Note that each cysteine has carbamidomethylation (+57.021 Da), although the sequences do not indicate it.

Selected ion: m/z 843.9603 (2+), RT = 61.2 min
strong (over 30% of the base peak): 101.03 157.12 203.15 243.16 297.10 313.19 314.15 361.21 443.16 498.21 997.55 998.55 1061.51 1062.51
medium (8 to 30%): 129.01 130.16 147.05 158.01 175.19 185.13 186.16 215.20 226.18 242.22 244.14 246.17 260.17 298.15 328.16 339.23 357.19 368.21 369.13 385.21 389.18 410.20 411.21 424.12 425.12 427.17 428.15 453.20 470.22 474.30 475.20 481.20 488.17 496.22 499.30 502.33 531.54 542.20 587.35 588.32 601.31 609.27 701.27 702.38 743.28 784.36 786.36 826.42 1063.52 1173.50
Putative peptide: ALQNAQPTEM(ox)LLTLK [high, 99%]
Modified residues: oxidation on M10
Molecular formula: C73H127N19O24S
Precursor error: +2.3 ppm
Bond coverage: 10 of 14
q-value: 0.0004
Neutral mass: 1685.906 Da
Stretches of unproven order: A1-L2, P7-M10
Explained peaks:
  1061.51 y9
  498.21 b5
  157.12 a2
  313.19 b3
  361.21 y3
  243.16 y2-NH3
  185.13 b2
  147.05 y1
  427.17 b4
  481.20 b5-NH3
  242.22 y2-H2O
  129.01 y1-H2O
  587.35 y5
  474.30 y4
  260.17 y2
  410.20 b4-NH3
  531.54 y9++
  470.22 a5
  609.27 b6-NH3

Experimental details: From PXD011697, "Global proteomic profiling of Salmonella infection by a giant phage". Derived from Salmonella phage SPN3US. Sample conditions: material: cells; medium: M9CA medium with glucose. The digest was prepared with trypsin. What were the spectra measured on? Orbitrap Fusion Lumos. The fragment scans are low resolution (about ±0.5 m/z).